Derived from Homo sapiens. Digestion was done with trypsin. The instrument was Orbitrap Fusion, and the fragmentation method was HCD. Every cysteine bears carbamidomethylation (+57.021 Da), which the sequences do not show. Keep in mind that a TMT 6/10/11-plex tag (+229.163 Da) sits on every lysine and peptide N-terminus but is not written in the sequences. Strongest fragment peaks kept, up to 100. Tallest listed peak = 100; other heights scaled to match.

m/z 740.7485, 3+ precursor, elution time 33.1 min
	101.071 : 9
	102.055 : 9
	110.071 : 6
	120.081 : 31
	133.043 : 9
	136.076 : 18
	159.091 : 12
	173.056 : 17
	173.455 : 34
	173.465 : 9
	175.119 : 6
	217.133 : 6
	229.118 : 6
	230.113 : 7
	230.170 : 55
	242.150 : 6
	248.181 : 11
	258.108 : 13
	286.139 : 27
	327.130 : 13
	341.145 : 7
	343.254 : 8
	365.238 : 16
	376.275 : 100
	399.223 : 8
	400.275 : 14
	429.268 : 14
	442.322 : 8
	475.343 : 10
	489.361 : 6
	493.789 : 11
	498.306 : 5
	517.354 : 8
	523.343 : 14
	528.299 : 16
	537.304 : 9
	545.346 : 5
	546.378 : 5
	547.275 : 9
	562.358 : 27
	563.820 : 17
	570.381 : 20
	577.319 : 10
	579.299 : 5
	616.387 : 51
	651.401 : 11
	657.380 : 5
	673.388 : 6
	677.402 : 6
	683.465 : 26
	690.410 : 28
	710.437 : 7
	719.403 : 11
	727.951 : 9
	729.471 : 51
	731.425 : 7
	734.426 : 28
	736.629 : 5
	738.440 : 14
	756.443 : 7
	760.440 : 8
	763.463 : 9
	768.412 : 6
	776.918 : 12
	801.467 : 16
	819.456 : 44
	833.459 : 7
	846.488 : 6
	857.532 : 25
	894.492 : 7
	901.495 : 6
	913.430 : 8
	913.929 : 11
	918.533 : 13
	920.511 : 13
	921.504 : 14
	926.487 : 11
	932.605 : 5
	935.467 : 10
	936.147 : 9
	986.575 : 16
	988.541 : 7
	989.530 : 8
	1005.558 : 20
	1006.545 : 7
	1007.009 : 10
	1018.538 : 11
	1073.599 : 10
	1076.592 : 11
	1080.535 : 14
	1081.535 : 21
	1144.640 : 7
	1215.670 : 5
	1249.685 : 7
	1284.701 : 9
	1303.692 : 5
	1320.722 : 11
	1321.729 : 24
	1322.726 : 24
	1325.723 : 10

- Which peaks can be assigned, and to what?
  101.071 Imm-Q; 102.055 Imm-E; 159.091 Imm-W; 230.113 int. SAA; 230.170 tag ion; 343.254 b1; 376.275 y1; 517.354 a3; 545.346 b3; 562.358 y2; 616.387 b4; 673.388 y3-17; 690.410 y3; 729.471 b5; 819.456 y4; 857.532 b6; 901.495 y5-17; 918.533 y5; 986.575 b7; 988.541 y6-17; 1005.558 y6; 1073.599 b8; 1076.592 y7; 1144.640 b9; 1215.670 b10; 1284.701 b11-18

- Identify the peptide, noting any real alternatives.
  1) LTTALQESAASVEQWK (0.99)

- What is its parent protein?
  Homer protein homolog 2 (HOMER2, Q9NSB8), residues 197 to 212.

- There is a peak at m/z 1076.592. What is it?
  The ion observed at m/z 1076.592 is y7. It represents the last 7 residues (ASVEQWK), charge 1+.

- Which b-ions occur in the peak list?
  b1, b3, b4, b5, b6, b7, b8, b9 and b10.